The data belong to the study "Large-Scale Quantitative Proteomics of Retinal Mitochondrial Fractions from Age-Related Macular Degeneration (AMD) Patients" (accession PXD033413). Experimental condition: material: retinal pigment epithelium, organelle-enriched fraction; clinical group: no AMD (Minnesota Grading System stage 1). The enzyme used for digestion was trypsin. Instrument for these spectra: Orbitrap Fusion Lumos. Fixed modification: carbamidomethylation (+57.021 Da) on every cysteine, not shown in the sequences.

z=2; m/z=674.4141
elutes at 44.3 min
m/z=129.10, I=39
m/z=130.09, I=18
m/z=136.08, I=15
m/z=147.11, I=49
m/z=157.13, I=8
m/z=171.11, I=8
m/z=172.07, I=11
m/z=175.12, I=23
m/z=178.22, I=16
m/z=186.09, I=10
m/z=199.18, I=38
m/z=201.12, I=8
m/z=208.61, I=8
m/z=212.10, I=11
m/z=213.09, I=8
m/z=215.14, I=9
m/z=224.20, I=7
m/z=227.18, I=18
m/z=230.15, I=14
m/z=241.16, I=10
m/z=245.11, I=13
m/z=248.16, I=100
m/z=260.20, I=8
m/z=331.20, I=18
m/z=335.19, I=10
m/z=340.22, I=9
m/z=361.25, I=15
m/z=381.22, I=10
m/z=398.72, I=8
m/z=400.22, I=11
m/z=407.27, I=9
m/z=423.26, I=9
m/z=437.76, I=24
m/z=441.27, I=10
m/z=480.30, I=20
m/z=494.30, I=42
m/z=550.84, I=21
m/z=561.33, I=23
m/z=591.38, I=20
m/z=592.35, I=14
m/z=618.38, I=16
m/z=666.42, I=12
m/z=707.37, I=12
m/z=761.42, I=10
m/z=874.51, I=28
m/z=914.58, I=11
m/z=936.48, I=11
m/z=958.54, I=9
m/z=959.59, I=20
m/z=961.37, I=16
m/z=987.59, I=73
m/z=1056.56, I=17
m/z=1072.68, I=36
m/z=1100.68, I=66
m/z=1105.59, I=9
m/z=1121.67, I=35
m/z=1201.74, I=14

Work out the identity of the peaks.
y(1) 147.11 | y(2) 248.16 | y(3) 361.25 | y(9) 1121.67 | y(9)^2 561.33 | b(2) 227.18 | b(5) 591.38 | b(7) 874.51 | b(7)^2 437.76 | b(8) 987.59 | b(8)^2 494.30 | b(9) 1100.68 | b(9)^2 550.84 | b(10) 1201.74 | y(1)-H2O 129.10 | y(1)-NH3 130.09 | y(2)-H2O 230.15 | b(10)-H2O^2 592.35 | a(2) 199.18 | a(8) 959.59 | a(9) 1072.68 | IT internal 215.14

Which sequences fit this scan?
LLAHRPWLITK [confident, 99%]

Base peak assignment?
The ion observed at m/z 248.16 is y(2). It represents the last 2 residues (TK), charge 1+.